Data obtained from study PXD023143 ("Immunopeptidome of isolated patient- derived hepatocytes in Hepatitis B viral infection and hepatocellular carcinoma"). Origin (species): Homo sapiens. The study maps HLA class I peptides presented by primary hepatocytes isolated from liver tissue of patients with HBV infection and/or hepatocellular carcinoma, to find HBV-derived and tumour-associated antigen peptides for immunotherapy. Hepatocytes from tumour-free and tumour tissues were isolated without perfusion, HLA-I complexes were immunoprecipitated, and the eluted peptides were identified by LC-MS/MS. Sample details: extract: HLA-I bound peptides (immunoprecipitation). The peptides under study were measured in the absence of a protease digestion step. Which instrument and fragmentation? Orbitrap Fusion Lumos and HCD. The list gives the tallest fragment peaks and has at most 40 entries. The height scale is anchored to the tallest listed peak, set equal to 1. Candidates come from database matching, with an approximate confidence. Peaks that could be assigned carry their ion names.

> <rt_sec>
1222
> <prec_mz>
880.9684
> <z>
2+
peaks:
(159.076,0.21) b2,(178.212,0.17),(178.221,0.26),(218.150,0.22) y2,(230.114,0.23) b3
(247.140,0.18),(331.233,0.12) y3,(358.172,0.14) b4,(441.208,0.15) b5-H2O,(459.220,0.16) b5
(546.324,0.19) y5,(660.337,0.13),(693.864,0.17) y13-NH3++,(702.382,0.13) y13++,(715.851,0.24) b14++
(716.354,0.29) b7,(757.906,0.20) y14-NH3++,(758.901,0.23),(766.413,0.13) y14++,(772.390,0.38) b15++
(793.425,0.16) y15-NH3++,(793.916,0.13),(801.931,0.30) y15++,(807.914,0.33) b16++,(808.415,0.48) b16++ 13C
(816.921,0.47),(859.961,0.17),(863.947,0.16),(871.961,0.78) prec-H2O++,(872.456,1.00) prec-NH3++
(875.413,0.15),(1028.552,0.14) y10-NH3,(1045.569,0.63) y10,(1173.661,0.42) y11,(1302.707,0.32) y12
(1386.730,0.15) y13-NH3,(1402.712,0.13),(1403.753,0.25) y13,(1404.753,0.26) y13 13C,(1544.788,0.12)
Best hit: SAAQTEKGGRTQSQLAK
Probability correct: 99%
Runners-up: none in contention
Precursor mass error: +2.6 ppm | Intensity explained: 78% | Backbone bonds with an ion: 10 of 16 | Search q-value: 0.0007 | From protein: Glutaryl-CoA dehydrogenase, mitochondrial (GCDH, Q92947) | Protein positions: 26-42 | Species: Homo sapiens